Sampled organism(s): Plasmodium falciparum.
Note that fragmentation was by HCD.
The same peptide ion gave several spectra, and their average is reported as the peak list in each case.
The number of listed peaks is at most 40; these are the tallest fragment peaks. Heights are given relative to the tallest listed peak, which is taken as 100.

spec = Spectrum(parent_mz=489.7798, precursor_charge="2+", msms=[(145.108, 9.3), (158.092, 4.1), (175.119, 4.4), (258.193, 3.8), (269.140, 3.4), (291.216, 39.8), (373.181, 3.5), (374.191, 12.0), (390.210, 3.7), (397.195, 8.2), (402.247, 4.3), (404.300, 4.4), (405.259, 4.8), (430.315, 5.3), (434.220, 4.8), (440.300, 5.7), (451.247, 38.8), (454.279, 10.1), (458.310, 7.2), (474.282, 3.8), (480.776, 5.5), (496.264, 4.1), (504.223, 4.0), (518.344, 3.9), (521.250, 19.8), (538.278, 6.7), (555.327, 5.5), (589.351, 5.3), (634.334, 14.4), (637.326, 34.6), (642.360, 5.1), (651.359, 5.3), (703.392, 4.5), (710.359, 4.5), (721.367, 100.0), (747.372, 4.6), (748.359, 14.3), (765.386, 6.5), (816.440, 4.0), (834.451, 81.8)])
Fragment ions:
145.108	cleaved tag
158.092	y1-NH3
175.119	y1
258.193	b1
373.181	y3-NH3
390.210	y3
430.315	a3
440.300	b3-H2O
458.310	b3
480.776	p-H2O^2+
504.223	y4-NH3
521.250	y4
589.351	b4
634.334	y5
703.392	b5
721.367	y6
Candidate sequences:
1. [iTRAQ4plex]-ISIMNTR, 0.99
Modifications: an iTRAQ 4-plex tag on the N-terminus
Calculated monoisotopic mass: 977.5450 Da
Share of listed intensity explained: 39%
Bond coverage: 6 of 6
Residues the ladder does not order: none